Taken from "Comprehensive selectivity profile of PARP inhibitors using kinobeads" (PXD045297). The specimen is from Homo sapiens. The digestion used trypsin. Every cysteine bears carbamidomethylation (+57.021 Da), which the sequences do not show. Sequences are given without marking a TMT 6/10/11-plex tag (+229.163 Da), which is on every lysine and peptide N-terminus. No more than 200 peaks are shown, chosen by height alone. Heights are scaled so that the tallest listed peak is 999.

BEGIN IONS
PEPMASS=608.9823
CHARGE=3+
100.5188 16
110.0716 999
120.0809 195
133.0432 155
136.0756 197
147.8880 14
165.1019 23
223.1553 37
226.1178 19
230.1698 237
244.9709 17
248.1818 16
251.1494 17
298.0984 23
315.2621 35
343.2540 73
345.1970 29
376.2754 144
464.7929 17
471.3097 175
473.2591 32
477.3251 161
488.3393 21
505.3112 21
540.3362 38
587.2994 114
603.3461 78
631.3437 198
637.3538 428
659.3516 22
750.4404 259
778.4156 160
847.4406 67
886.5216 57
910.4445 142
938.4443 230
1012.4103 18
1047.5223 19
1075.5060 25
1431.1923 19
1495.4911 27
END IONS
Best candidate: LQCFCHLCTK (secure, 99%)
Calculated monoisotopic mass: 1823.9250 Da | Precursor error: +0.0 ppm | Backbone bonds with an ion: 9 of 9 | Protein's organism: Homo sapiens | Precursor neutral mass: 1823.925 Da | Cleavage: one end was not made by the enzyme | Order taken from the database: none
Explained peaks:
110.0716 → Imm-H
120.0809 → Imm-F
133.0432 → Imm-C(cam)
223.1553 → int HL-CO
230.1698 → tag ion
251.1494 → int HL
298.0984 → int CH
315.2621 → a1
343.2540 → b1
376.2754 → y1
471.3097 → b2
477.3251 → y2
603.3461 → a3
631.3437 → b3
637.3538 → y3
750.4404 → y4
778.4156 → b4
910.4445 → a5
938.4443 → b5
1047.5223 → y6
1075.5060 → b6